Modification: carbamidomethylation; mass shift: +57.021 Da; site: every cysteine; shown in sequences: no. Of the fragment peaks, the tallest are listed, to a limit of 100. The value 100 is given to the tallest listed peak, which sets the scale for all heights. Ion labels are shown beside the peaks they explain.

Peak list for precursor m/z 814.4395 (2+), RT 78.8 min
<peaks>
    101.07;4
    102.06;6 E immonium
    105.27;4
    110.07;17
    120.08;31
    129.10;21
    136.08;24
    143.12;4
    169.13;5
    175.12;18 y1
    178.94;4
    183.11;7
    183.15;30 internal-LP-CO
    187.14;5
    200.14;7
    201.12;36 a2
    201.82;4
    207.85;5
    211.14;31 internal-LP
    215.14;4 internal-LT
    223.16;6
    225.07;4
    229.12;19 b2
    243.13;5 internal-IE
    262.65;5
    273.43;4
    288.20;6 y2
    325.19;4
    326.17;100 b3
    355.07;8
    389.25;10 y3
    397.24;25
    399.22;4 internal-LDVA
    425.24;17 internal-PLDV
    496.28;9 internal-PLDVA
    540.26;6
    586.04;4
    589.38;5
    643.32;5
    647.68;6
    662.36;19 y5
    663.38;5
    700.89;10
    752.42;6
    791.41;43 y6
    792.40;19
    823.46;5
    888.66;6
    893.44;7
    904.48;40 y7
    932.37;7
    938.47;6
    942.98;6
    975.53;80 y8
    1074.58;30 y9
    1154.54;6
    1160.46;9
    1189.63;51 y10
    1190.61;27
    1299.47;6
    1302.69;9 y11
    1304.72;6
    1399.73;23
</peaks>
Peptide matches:
1. N[+0.9840]LPLDVAIECLTLR 0.99
Elemental formula: C71H122N18O23S
Mass error: -0.4 ppm
Bonds covered: 11 of 13
Protein: Tektin-2 (TEKT2, Q9UIF3)
Residues: 107-120
Taxon: Homo sapiens
Stretches of unproven order: N1-L2, C10-L11

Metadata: The specimen is from Homo sapiens. Sample details: material: ejaculated spermatozoa. Digestion enzyme: trypsin. The data were collected using HCD fragmentation.